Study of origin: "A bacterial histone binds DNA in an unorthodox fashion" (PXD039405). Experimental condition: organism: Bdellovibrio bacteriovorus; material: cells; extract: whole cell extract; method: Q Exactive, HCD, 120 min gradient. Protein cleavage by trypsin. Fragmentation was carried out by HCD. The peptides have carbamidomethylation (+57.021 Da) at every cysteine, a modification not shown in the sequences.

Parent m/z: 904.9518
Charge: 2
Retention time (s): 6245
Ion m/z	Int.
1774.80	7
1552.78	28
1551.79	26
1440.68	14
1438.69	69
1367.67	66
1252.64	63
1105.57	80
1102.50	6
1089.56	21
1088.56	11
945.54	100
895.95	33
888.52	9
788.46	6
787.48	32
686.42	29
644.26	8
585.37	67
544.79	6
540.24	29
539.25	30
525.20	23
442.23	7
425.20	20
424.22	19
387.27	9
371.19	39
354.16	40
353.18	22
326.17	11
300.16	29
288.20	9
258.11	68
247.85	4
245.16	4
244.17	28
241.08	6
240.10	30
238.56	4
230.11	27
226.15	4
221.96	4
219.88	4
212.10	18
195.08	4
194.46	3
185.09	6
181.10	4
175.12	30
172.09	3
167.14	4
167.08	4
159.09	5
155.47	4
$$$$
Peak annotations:
175.12,y1
288.20,y2
387.27,y3
585.37,y5
686.42,y6
787.48,y7
888.52,y8
945.54,y9
1105.57,y10
1252.64,y11
1367.67,y12
1438.69,y13
1551.79,y14
258.11,b2
371.19,b3
442.23,b4
240.10,b2-H2O
241.08,b2-NH3
353.18,b3-H2O
354.16,b3-NH3
424.22,b4-H2O
425.20,b4-NH3
539.25,b5-H2O
540.24,b5-NH3
230.11,a2
895.95,precursor-H2O(2+)
300.16,int IAD
1552.78,y14 iso1
Best match: QEIADFCGTTTPTVIR
Probability correct: 0.90
Molecular formula: C77H125N21O27S; Monoisotopic mass: 1807.8774 Da; Precursor error: +6.4 ppm; Explained intensity: 82%; Measured neutral mass: 1807.889 Da; Order taken from the database: Q1-E2, P12-T13